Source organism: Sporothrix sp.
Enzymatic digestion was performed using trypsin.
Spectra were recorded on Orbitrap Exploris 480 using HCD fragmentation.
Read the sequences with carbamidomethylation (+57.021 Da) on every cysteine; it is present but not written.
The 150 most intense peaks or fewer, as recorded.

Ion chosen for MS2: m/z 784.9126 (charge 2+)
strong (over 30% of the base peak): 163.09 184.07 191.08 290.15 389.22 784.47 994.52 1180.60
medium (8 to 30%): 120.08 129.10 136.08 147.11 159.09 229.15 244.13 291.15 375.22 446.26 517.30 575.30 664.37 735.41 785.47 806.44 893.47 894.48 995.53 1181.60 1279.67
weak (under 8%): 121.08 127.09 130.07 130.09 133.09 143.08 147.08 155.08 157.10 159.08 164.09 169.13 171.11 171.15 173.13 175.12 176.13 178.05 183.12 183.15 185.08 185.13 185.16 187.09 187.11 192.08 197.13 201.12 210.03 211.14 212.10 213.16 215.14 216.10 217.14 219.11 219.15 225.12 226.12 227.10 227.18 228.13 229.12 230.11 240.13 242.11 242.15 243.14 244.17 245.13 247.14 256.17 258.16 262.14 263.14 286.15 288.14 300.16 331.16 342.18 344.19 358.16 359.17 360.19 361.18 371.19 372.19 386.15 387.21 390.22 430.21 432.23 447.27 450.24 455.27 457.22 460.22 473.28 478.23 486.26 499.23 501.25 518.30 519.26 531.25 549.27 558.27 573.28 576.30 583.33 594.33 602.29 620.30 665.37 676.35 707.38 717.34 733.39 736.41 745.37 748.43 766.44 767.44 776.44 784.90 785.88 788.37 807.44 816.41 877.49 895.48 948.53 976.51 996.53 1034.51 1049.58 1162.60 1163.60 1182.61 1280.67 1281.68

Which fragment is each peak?
147.11: y1 +K; 262.14: y2 +D; 375.22: y3 +L; 446.26: y4 +A; 517.30: y5 +A; 664.37: y6 +F; 735.41: y7 +A; 806.44: y8 +A; 893.47: y9 +S; 994.52: y10 +T; 1180.60: y11 +W; 1279.67: y12 +V; 191.08: b1 +[Carbamyl]-F; 290.15: b2 +V; 389.22: b3 +V; 575.30: b4 +W; 676.35: b5 +T; 129.10: y1-H2O; 130.09: y1-NH3; 244.13: y2-H2O; 976.51: y10-H2O; 1162.60: y11-H2O; 745.37: b6-H2O; 816.41: b7-H2O; 1034.51: b9-H2O; 163.09: a1; 143.08: internal AA; 159.08: internal SA; 185.13: internal AL; 201.12: internal LD-CO; 212.10: internal SAA-H2O; 219.11: internal AF; 229.12: internal LD; 230.11: internal SAA; 256.17: internal AAL; 258.16: internal VW-CO; 286.15: internal VW; 288.14: internal WT; 300.16: internal ALD; 331.16: internal TSAA; 120.08: imm F; 159.09: imm W; 121.08: imm F isotope; 164.09: a1 isotope; 192.08: b1 isotope; 291.15: b2 isotope; 390.22: b3 isotope; 447.27: y4 isotope; 576.30: b4 isotope; 665.37: y6 isotope; 736.41: y7 isotope; 807.44: y8 isotope; 894.48: y9 isotope; 895.48: y9 2nd isotope; 995.53: y10 isotope; 996.53: y10 2nd isotope; 1163.60: y11-H2O isotope; 1181.60: y11 isotope; 1182.61: y11 2nd isotope; 1280.67: y12 isotope; 1281.68: y12 2nd isotope

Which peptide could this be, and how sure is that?
1. [Carbamyl]-FVVWTSAAFAALDK (90%)

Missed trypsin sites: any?
Count: 0.

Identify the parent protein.
60S ribosomal protein L4B (RPL4B, A0ABP0D1H4, Sporothrix eucalyptigena), residues 252 to 265.

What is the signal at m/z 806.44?
At m/z 806.44: y8, corresponding to the last 8 residues (AAFAALDK), charge 1+.

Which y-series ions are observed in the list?
y1, y2, y3, y4, y5, y6, y7, y8, y9, y10, y11 and y12.